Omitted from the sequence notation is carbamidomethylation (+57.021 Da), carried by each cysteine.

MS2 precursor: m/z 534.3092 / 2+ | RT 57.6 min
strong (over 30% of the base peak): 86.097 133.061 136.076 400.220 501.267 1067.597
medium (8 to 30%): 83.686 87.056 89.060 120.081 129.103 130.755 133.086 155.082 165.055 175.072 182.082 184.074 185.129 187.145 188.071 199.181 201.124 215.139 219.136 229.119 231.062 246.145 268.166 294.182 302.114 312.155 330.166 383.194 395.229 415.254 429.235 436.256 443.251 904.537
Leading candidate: IAAPTITPGLN
Posterior probability: 0.99
Mods: none | Monoisotopic mass: 1066.6023 Da | Explained intensity: 40% | Protein: Peripheral plasma membrane protein CASK (CASK, O14936) | Location: 857-867 | Organism: Homo sapiens
Assignments: 86.097 [imm(L/I)]; 87.056 [imm(N)]; 133.061 [y1]; 185.129 [b2]; 229.119 [y2-NH3]; 246.145 [y2]; 268.166 [int. PGL]; 383.194 [y4-NH3]; 400.220 [y4]; 436.256 [b5-H2O]; 501.267 [y5]

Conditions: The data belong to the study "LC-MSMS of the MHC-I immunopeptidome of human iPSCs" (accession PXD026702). Organism: Homo sapiens. The study profiles MHC class I-presented peptides of human induced pluripotent stem cells to find pluripotency-associated peptides that could serve as shared tumor-specific antigens. Three iPSC lines were analysed either untreated or after interferon gamma treatment to raise MHC-I levels, each in two technical injections. Protease digestion: not performed. The spectra were recorded on Q Exactive HF.